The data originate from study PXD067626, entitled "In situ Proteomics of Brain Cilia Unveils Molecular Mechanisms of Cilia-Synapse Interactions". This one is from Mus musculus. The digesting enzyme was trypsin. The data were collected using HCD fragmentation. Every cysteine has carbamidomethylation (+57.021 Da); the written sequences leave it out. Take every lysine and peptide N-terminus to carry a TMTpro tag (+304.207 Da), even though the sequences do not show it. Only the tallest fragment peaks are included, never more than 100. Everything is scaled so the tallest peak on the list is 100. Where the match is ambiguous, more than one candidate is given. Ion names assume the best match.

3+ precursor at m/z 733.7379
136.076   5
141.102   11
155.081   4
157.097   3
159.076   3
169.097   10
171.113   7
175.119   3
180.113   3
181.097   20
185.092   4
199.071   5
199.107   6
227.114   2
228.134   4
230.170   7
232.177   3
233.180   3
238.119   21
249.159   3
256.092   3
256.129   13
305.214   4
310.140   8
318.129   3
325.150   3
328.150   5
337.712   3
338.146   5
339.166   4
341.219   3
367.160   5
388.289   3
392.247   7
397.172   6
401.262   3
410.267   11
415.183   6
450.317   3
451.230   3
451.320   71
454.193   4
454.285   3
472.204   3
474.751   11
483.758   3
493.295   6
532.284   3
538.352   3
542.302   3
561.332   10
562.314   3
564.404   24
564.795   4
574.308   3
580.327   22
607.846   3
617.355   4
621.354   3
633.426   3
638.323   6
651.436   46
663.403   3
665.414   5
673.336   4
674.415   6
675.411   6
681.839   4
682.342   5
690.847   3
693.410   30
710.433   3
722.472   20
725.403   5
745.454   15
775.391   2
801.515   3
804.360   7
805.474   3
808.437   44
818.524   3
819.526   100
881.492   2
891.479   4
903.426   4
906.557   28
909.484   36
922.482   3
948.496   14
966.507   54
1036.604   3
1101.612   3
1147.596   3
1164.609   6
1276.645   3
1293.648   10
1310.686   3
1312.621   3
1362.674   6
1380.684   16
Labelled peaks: y1 = 451.32 | y2 = 564.40 | y3 = 651.44 | y4 = 722.47 | y5 = 819.53 | y5^2 = 410.27 | y6 = 906.56 | y9^2 = 617.36 | b1 = 392.25 | b2 = 493.30 | b3 = 580.33 | b4 = 693.41 | b5 = 808.44 | b6 = 909.48 | b7 = 966.51 | b9 = 1164.61 | b10 = 1293.65 | b11 = 1380.68 | y3-H2O = 633.43 | y5-H2O = 801.52 | y5-H2O^2 = 401.26 | b3-H2O = 562.31 | b6-H2O = 891.48 | b7-H2O = 948.50 | b11-H2O = 1362.67 | a4 = 665.41 | a6 = 881.49 | internal-PA-CO = 141.10 | internal-GP = 155.08 | internal-SP-CO = 157.10 | internal-TG = 159.08 | internal-PA = 169.10 | internal-PT-CO = 171.11 | internal-PT-H2O = 181.10 | internal-SP = 185.09 | internal-PT = 199.11 | internal-TGP-H2O = 238.12 | internal-TGP = 256.13 | internal-PTE-H2O = 310.14 | internal-TES = 318.13 | internal-PTE = 328.15 | internal-PTES = 415.18 | cleaved tag = 305.21
Match: STSIDTGPTESPASLK - almost certain
Chemical formula: C82[13C]14H161N19[15N]4O34
Theoretical neutral mass: 2198.1927 Da
Bonds covered: 14 of 15
Species: Mus musculus
Measured neutral mass: 2198.192 Da